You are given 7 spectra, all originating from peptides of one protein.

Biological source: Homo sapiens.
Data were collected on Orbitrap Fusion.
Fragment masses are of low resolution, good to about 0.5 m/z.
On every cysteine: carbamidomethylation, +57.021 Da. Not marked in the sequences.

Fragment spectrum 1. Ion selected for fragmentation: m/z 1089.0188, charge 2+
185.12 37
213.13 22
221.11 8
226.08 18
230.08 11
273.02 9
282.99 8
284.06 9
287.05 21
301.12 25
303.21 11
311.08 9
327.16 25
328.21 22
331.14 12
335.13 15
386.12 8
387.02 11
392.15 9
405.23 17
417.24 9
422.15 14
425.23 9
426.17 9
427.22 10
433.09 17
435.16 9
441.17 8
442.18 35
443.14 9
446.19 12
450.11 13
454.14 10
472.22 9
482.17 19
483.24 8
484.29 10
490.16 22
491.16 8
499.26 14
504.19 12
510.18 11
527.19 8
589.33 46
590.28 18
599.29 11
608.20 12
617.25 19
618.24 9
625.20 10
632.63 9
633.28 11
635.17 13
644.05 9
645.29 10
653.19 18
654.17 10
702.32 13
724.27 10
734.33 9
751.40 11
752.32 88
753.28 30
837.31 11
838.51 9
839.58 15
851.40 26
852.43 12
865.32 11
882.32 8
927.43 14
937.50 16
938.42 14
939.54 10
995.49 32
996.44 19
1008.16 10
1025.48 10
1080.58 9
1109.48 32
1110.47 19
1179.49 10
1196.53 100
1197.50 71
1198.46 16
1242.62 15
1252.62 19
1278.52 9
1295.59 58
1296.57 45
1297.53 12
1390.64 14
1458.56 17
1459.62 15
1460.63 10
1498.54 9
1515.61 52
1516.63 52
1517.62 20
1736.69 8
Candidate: IVDNGYGYVSNGSVYFDTAK(+8.01) - 99%
Assignments:
mz,ion
185.12,a_2
213.13,b_2
226.08,y_2
327.16,y_3
425.23,b_4-NH3 or y_4-NH3
442.18,y_4 or b_4
482.17,b_5-NH3
483.24,b_5-NH3 isotope
499.26,b_5
589.33,y_5
590.28,y_5 isotope
645.29,b_6-NH3
702.32,b_7-NH3
734.33,y_6-H2O
752.32,y_6
753.28,y_6 isotope
851.40,y_7
852.43,y_7 isotope
865.32,b_8-NH3
882.32,b_8
938.42,y_8
939.54,y_8 isotope
995.49,y_9
996.44,y_9 isotope
1109.48,y_10
1110.47,y_10 isotope
1179.49,y_11-NH3
1196.53,y_11
1197.50,y_11 isotope
1278.52,y_12-NH3
1295.59,y_12
1296.57,y_12 isotope
1458.56,y_13
1459.62,y_13 isotope
1515.61,y_14
1516.63,y_14 isotope

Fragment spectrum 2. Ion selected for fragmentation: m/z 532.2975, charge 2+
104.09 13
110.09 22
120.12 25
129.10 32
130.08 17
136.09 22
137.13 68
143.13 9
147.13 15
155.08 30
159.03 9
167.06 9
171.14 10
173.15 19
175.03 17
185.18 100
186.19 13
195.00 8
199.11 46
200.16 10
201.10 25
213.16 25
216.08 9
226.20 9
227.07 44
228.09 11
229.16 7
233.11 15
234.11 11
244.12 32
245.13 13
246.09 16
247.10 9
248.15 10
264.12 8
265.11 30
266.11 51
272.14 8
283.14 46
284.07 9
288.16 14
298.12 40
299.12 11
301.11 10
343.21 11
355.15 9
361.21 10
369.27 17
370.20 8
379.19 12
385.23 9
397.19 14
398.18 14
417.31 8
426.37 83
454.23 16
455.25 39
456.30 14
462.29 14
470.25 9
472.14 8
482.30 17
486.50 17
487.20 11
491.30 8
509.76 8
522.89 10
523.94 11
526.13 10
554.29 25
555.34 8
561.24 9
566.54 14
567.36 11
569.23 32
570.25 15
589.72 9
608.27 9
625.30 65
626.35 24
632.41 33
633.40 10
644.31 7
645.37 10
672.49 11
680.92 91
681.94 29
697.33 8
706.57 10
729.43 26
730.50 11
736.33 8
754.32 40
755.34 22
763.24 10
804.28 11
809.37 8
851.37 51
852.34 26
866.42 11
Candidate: LVPEAVGDQK(+8.01) - 99%
Assignments:
mz,ion
137.13,y_1-H2O
155.08,y_1
185.18,a_2
213.16,b_2
265.11,y_2-H2O
283.14,y_2
398.18,y_3
426.37,y_8++
455.25,y_4
456.30,y_4 isotope
554.29,y_5
555.34,y_5 isotope
608.27,y_6-NH3
625.30,y_6
626.35,y_6 isotope
736.33,y_7-H2O
754.32,y_7
755.34,y_7 isotope
851.37,y_8
852.34,y_8 isotope

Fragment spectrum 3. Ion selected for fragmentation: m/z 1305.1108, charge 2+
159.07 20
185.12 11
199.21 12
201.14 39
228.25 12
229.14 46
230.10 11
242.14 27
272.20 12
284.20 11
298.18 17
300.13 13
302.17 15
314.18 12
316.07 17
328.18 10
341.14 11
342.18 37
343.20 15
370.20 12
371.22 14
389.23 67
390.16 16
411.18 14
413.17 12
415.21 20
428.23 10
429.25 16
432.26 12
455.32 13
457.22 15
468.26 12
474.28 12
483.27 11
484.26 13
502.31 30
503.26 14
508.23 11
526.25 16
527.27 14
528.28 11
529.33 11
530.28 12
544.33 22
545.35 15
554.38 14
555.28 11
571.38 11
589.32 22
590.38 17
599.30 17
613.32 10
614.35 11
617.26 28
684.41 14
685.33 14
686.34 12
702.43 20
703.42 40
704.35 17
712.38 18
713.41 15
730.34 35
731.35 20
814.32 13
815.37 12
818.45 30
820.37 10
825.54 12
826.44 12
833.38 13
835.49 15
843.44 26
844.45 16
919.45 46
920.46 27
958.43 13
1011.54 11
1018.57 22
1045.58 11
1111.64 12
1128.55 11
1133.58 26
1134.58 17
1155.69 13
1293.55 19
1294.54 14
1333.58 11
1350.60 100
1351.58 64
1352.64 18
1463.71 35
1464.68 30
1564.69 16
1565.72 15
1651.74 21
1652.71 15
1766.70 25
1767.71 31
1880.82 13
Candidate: DLLSDWLDSTLGCDVTDNSIFSK(+8.01) - 99%
Assignments:
mz,ion
159.07,immonium W
201.14,a_2
229.14,b_2
242.14,y_2
314.18,a_3
342.18,b_3
371.22,y_3-H2O
389.23,y_3
390.16,y_3 isotope
411.18,b_4-H2O
429.25,b_4
484.26,y_4-H2O
502.31,y_4
526.25,b_5-H2O
544.33,b_5
571.38,y_5-H2O
589.32,y_5
702.43,a_6
703.42,y_6
704.35,y_6 isotope
712.38,b_6-H2O
730.34,b_6
731.35,b_6 isotope
818.45,y_7
843.44,b_7
844.45,b_7 isotope
919.45,y_8
920.46,y_8 isotope
958.43,b_8
1018.57,y_9
1045.58,b_9
1128.55,b_10-H2O
1133.58,y_10
1134.58,y_10 isotope
1293.55,y_11
1294.54,y_11 isotope
1333.58,y_12-NH3
1350.60,y_12
1351.58,y_12 isotope
1463.71,y_13
1464.68,y_13 isotope
1564.69,y_14
1565.72,y_14 isotope
1651.74,y_15
1652.71,y_15 isotope
1766.70,y_16
1767.71,y_16 isotope

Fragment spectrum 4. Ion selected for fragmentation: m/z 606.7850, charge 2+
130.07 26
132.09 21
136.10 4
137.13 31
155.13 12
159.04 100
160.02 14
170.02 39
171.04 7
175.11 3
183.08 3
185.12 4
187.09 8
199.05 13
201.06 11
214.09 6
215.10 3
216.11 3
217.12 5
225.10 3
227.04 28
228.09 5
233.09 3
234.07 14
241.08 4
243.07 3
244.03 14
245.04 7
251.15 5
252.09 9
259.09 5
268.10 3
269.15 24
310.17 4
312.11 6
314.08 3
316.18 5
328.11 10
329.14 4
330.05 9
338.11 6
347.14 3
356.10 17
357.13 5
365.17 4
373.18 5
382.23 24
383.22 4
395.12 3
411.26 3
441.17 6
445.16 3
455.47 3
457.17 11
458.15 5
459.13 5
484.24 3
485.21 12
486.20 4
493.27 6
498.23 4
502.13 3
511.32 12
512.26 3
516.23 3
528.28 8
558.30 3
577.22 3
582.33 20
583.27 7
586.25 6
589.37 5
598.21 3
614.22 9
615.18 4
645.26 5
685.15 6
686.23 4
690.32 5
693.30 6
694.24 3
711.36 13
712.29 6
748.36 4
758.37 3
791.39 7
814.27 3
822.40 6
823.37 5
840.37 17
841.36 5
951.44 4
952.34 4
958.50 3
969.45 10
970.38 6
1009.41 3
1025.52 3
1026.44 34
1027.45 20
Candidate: WGEEEAELNK(+8.01) - 99%
Assignments:
mz,ion
137.13,y_1-H2O
155.13,y_1
216.11,a_2
227.04,b_2-NH3
244.03,b_2
251.15,y_2-H2O
252.09,y_2-NH3
269.15,y_2
356.10,y_6++ or b_3-NH3
365.17,y_3-NH3
373.18,b_3
382.23,y_3
383.22,y_3 isotope
484.24,b_4-H2O
485.21,y_8++
493.27,y_4-H2O
502.13,b_4
511.32,y_4
512.26,y_4 isotope
582.33,y_5
583.27,y_5 isotope
693.30,y_6-H2O
711.36,y_6
712.29,y_6 isotope
822.40,y_7-H2O
840.37,y_7
841.36,y_7 isotope
951.44,y_8-H2O
969.45,y_8
970.38,y_8 isotope
1009.41,y_9-NH3
1026.44,y_9
1027.45,y_9 isotope

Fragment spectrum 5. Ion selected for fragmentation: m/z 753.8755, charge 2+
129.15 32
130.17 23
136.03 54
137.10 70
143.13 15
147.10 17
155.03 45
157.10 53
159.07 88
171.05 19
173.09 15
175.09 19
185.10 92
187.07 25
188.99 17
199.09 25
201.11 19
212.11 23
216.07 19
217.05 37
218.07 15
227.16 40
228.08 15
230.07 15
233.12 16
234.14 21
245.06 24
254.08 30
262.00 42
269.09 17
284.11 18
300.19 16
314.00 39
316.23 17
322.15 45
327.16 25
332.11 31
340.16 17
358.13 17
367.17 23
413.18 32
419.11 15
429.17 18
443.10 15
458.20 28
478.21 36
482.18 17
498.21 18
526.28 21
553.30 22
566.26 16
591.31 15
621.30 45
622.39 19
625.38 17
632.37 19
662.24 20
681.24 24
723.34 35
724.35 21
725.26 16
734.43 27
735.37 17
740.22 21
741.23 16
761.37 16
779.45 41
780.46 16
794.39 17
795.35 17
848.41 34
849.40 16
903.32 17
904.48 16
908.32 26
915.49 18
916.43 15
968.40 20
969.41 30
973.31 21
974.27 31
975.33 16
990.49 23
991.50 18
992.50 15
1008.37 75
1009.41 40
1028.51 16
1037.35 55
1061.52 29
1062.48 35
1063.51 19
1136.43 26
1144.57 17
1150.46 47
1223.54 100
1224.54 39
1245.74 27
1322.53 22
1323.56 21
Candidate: ALVSQCNLYMAAR(+10.01) - 99%
Assignments:
mz,ion
136.03,immonium Y
157.10,a_2
185.10,y_1 or b_2
284.11,b_3
327.16,y_3
458.20,y_4
482.18,b_5-NH3
621.30,y_5
622.39,y_5 isotope
734.43,y_6
848.41,y_7
849.40,y_7 isotope
1008.37,y_8
1009.41,y_8 isotope
1136.43,y_9
1223.54,y_10
1224.54,y_10 isotope
1322.53,y_11 or b_12

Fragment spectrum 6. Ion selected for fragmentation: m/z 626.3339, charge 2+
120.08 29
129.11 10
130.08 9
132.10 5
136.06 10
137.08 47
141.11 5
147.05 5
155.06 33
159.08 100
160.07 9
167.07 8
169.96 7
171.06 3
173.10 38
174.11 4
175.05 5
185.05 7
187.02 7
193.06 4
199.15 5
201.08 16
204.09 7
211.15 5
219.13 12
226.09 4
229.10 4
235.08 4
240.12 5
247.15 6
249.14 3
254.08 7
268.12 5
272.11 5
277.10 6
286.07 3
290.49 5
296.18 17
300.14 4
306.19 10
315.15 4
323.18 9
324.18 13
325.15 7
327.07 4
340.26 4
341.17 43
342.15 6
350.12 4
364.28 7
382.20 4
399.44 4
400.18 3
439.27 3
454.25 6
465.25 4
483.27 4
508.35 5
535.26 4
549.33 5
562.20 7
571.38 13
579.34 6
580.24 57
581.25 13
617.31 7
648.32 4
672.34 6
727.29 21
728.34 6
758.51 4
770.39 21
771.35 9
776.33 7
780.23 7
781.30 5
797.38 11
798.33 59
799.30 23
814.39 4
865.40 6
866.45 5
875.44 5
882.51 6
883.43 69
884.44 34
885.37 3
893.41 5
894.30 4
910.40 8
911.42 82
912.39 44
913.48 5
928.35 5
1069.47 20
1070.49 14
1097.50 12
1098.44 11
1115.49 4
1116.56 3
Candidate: R(+10.01)SPNDFALWK(+8.01) - 99%
Assignments:
mz,ion
120.08,immonium F
137.08,y_1-H2O
155.06,y_1
159.08,immonium W
226.09,a_2
254.08,b_2
323.18,a_3 or y_2-H2O
324.18,y_2-NH3
341.17,y_2
454.25,y_3
465.25,b_4
508.35,y_4-NH3
562.20,b_5-H2O
580.24,b_5
581.25,b_5 isotope
672.34,y_5
727.29,b_6
728.34,b_6 isotope
770.39,y_6-NH3 or a_7
780.23,b_7-H2O
798.33,b_7
799.30,b_7 isotope
883.43,a_8 or y_7-H2O
893.41,b_8-H2O
911.42,b_8
912.39,b_8 isotope
1069.47,a_9
1097.50,b_9

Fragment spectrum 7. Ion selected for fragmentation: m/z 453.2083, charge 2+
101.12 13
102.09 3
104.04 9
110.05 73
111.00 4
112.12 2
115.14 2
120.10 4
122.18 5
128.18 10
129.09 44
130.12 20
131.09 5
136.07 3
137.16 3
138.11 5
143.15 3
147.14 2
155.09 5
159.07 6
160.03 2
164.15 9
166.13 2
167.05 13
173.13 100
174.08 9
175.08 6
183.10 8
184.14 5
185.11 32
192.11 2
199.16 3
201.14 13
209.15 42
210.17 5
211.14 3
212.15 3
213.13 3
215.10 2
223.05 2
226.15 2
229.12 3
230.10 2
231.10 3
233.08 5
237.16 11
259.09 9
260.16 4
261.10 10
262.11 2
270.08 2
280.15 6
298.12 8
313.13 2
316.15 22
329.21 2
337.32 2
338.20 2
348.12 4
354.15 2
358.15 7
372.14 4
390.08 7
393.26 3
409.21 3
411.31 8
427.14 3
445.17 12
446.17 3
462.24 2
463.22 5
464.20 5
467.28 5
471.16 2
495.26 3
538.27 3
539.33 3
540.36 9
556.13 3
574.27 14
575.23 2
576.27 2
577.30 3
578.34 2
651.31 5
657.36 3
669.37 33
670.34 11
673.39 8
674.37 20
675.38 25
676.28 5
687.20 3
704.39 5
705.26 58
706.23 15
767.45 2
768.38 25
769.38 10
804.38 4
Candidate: TVMEEMR(+10.01) - 99%
Assignments:
mz,ion
104.04,immonium M
167.05,y_1-H2O
173.13,a_2
183.10,b_2-H2O
185.11,y_1
201.14,b_2
298.12,y_2-H2O
316.15,y_2
427.14,y_3-H2O
445.17,y_3
446.17,y_3 isotope
574.27,y_4
575.23,y_4 isotope
705.26,y_5
706.23,y_5 isotope
804.38,y_6

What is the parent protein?
Cysteine--tRNA ligase, cytoplasmic (CARS1, P49589).

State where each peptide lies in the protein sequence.
DLLSDWLDSTLGCDVTDNSIFSK (192-214), IVDNGYGYVSNGSVYFDTAK (255-274), LVPEAVGDQK (286-295), RSPNDFALWK (315-324), WGEEEAELNK (483-492), TVMEEMR (513-519), ALVSQCNLYMAAR (520-532).

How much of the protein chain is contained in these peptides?
93 of its 748 residues (12%).